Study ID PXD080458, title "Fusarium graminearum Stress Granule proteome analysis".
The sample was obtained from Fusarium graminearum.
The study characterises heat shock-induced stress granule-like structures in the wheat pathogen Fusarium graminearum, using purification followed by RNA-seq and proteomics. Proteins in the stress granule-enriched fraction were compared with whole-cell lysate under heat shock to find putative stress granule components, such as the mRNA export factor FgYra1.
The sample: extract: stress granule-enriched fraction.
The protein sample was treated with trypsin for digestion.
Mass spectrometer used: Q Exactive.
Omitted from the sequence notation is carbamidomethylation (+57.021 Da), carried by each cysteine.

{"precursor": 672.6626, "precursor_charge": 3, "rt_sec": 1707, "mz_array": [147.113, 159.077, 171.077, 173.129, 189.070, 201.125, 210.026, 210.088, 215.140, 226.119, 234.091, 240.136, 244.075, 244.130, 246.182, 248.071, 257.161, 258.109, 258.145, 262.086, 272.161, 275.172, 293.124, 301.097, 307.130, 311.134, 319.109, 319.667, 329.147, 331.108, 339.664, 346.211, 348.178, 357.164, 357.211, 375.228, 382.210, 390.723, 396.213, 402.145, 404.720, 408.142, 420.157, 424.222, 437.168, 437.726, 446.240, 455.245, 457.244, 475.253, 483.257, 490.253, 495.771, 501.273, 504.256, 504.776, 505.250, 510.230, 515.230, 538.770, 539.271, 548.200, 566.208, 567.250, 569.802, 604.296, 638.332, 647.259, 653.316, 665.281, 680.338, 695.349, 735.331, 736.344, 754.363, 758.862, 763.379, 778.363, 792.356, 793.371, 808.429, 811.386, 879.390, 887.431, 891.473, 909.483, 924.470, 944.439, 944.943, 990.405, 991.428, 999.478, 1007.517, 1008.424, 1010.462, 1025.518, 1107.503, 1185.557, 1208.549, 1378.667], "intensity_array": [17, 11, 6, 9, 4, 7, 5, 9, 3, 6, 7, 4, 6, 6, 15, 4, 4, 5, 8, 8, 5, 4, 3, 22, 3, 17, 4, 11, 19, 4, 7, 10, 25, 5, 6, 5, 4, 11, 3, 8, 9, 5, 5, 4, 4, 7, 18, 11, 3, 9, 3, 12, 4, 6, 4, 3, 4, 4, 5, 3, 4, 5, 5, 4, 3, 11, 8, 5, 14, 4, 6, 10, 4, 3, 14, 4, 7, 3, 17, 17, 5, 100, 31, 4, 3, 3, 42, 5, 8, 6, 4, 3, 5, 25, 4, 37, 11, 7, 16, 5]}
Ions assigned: 147.113 -> y(1) +K, 275.172 -> y(2) +Q, 346.211 -> y(3) +A, 475.253 -> y(4) +E, 604.296 -> y(5) +E, 735.331 -> y(6) +M, 792.356 -> y(7) +G, 879.390 -> y(8) +S, 1008.424 -> y(9) +E, 1107.503 -> y(10) +V, 1208.549 -> y(11) +T, 1378.667 -> y(13) +GI, 944.439 -> y(18)²⁺, 244.130 -> b(2) +KN(deam), 501.273 -> b(5) +GTV, 638.332 -> b(6) +H, 319.667 -> b(6)²⁺, 695.349 -> b(7) +G, 348.178 -> b(7)²⁺, 808.429 -> b(8) +I, 404.720 -> b(8)²⁺, 909.483 -> b(9) +T, 455.245 -> b(9)²⁺, 504.776 -> b(10)²⁺ +V, 257.161 -> y(2)-H2O, 258.145 -> y(2)-NH3, 457.244 -> y(4)-H2O, 226.119 -> b(2)-H2O, 483.257 -> b(5)-H2O, 339.664 -> b(7)-NH3²⁺, 891.473 -> b(9)-H2O, 446.240 -> b(9)-H2O²⁺, 495.771 -> b(10)-H2O²⁺, 272.161 -> int. GIT, 311.134 -> int. EAQ-H2O, 329.147 -> int. EAQ, 944.943 -> y(18)²⁺ isotope
Assignment: KN(deam)GTVHGITVESGMEEAQK
Reliability: 0.95
Not ruled out: nothing close
Mods: deamidation on N2 | Mass error: +1.5 ppm | Bonds covered: 16 of 18 | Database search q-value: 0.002 | Species: Gibberella zeae | Neutral mass: 2014.966 Da | Order taken from the database: G3-V5